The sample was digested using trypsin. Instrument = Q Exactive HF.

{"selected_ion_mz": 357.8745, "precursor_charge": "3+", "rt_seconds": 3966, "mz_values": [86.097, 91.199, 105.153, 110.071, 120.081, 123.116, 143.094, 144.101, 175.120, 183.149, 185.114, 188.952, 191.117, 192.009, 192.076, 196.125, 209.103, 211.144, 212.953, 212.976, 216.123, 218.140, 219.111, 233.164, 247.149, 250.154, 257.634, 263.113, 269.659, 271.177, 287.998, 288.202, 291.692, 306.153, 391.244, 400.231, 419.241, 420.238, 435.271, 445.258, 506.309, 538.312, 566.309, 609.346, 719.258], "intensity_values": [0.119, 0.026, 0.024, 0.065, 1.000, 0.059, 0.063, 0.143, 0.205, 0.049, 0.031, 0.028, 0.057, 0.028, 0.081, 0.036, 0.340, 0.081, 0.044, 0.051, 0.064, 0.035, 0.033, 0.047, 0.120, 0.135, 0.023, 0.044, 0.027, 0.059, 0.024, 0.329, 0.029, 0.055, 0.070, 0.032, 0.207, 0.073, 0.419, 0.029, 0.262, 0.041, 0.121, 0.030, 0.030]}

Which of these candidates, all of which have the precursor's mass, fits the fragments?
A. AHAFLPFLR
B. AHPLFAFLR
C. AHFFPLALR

The answer is B. In terms of matched b and y ions, the counts are 5 for A, 9 for B and 3 for C.

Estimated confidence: 99%
Interpreted peaks: y1 +R (175.120), y2 +L (288.202), y3 +F (435.271), y3^2 (218.140), y4 +A (506.309), b2 +AH (209.103), b3 +P (306.153), b4 +L (419.241), b5 +F (566.309), y2-NH3 (271.177), a4 (391.244), a5 (538.312), internal PL-CO (183.149), internal FA-CO (191.117), internal PL (211.144), internal FA (219.111), Imm-L/I (86.097), Imm-H (110.071), Imm-F (120.081)